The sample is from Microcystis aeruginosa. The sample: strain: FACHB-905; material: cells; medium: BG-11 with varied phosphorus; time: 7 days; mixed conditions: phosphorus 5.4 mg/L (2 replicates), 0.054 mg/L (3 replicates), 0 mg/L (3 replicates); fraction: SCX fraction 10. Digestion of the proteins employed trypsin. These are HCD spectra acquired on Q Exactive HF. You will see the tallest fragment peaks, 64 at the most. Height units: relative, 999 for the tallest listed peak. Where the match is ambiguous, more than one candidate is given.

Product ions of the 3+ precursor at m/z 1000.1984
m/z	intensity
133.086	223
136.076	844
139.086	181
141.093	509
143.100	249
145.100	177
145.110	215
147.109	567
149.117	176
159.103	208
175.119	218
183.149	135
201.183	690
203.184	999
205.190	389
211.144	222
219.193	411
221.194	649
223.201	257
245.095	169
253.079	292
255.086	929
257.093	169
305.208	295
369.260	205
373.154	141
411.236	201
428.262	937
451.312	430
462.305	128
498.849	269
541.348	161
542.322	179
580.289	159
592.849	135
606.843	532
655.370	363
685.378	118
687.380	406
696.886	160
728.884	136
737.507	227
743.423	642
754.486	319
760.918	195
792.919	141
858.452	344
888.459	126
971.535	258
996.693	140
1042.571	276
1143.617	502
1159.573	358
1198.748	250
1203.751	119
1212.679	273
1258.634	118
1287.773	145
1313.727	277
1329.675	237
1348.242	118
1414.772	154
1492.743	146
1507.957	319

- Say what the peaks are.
  175.119 is y1 +R, 428.262 is y4 +PVG, 541.348 is y5 +I, 743.423 is y7 +AM, 858.452 is y8 +D, 971.535 is y9 +I, 1042.571 is y10 +A, 1143.617 is y11 +T, 1313.727 is y13 +GI, 1414.772 is y14 +T, 737.507 is b1 +(+304.21)-K(+304.21), 369.260 is b1^2+, 462.305 is b3^2+ +SV, 542.322 is b4^2+ +C(+57.02), 1212.679 is b5 +E, 606.843 is b5^2+, 655.370 is b6^2+ +P, 728.884 is b7^2+ +M(+15.99), 792.919 is b8^2+ +Q, 411.236 is y4-17, 373.154 is internal PM(+15.99)Q

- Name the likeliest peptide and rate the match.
    (+304.21)-K(+304.21)SVC(+57.02)EPM(+15.99)QTGITAIDAMIPVGR (0.99)

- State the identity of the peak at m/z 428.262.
  mz=428.262; ion=y4; description=the last 4 residues (PVGR), charge 1+

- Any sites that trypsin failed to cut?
  1 altogether: after K1.

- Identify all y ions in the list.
  y1, y4, y5, y7, y8, y9, y10, y11, y13 and y14.